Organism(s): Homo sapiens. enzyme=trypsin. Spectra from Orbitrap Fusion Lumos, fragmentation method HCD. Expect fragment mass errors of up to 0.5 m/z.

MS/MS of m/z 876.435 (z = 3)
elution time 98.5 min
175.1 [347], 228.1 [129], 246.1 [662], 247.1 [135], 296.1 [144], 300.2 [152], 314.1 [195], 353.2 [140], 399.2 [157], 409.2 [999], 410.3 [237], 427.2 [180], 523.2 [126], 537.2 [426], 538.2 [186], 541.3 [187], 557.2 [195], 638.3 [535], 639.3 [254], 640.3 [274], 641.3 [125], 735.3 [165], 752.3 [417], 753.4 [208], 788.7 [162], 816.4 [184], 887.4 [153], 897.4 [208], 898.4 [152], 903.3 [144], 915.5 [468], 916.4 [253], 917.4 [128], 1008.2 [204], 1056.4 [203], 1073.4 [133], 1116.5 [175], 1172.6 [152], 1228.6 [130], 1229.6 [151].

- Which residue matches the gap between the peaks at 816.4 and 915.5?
  Here the gap is 99.1, a match for valine (V) with its residue mass of 99.1.

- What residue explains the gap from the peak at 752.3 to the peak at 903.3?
  For a gap of 151.0, the match is cysteine (C) with trioxidation, with residue mass 151.0.

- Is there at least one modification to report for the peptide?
  Yes, it carries trioxidation on C19.

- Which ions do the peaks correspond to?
  409.2 y_3 | 246.1 y_2 | 638.3 y_5 | 915.5 b_9 | 537.2 y_4 | 752.3 y_6 | 175.1 y_1 | 639.3 y_5 M+1 | 916.4 b_9 M+1 | 410.3 y_3 M+1 | 897.4 b_9-H2O or y_17-H2O^2 | 753.4 y_6 M+1 | 1056.4 y_9-NH3 | 557.2 b_6-H2O | 538.2 y_4 M+1 | 816.4 b_8 | 735.3 y_6-NH3 | 1172.6 y_10 | 300.2 b_3 | 1229.6 y_11 | 903.3 y_7 | 353.2 b_4-H2O | 1073.4 y_9 | 1228.6 b_12 | 228.1 y_2-H2O

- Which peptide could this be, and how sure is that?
  ELGAFGLQVPSELGGVGLC[+47.9847]NTQYAR (prob. 0.90)

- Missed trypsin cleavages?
  Zero missed sites.